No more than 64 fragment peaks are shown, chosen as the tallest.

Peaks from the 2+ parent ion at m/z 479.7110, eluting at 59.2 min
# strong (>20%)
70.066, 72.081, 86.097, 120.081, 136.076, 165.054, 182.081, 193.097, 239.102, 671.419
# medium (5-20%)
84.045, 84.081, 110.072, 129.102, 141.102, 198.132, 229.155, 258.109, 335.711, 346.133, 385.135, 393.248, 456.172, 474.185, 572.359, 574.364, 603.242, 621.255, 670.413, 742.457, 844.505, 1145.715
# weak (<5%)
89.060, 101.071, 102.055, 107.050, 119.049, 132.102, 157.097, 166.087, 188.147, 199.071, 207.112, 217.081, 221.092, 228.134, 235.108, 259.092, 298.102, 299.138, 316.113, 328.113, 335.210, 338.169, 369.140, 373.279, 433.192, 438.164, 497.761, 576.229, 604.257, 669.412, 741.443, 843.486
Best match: FSEEGAVGY
Reliability: 99%
Mods: none | Elemental formula: C43H59N9O16 | Intensity explained: 51% | Bond coverage: 4 of 8 | Source protein: Endoplasmic reticulum membrane sensor NFE2L1 (NFE2L1, Q14494) | Residues: 518-526 | Neutral mass: 957.407 Da | Order not shown by the fragments: F1-S2, E3-A6
Peak assignments:
mz,ion
182.08,y1
136.08,Y immonium
239.10,y2
72.08,V immonium
120.08,F immonium
129.10,internal-VG-CO
258.11,internal-EGA
84.05,E-H2O immonium
621.26,b6
603.24,b6-H2O
102.06,E immonium
235.11,b2
228.13,internal-GAV
221.09,y2-H2O
199.07,internal-SE-H2O
207.11,a2
298.10,internal-EEG-H2O
157.10,internal-VG
259.09,internal-EE
316.11,internal-EEG
338.17,y3
217.08,internal-SE

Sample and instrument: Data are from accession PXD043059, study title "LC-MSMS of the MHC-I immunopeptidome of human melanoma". The sample comes from Homo sapiens. Experimental condition: extract: MHC class I immunoprecipitated peptides. A protease was not used on the sample before the peptides were measured. Spectra from orbitrap.